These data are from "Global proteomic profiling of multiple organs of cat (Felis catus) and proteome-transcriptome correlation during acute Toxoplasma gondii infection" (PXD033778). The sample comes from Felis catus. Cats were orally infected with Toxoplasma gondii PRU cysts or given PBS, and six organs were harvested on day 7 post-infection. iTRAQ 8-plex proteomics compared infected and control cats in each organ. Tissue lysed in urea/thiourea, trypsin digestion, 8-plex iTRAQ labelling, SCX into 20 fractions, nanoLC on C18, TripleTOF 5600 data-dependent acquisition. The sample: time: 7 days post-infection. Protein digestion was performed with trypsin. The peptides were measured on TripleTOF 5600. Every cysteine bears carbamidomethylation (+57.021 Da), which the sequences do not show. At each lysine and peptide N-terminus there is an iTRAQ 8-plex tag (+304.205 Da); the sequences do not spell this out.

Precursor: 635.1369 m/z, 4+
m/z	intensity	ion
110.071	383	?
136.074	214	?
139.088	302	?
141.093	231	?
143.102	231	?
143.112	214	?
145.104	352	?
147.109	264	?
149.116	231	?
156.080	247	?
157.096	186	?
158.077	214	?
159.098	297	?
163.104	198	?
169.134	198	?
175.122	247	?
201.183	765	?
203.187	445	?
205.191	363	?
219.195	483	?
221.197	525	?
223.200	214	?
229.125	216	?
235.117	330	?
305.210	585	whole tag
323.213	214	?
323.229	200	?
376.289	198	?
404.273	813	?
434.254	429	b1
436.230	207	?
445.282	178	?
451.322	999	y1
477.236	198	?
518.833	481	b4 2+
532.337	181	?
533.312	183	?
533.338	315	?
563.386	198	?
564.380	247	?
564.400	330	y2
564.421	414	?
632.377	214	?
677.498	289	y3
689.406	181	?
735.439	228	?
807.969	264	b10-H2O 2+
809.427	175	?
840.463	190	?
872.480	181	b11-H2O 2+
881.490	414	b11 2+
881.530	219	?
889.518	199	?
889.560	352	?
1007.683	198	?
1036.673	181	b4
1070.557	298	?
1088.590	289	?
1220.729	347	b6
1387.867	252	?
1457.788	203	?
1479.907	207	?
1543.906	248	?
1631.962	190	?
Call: EVAKPSPVESEVLLK, probability 0.99
Modifications: only the fixed ones
Monoisotopic mass: 2536.5244 Da
Explained intensity: 24%
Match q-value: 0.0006
Protein's organism: Felis catus
Observed mass: 2536.518 Da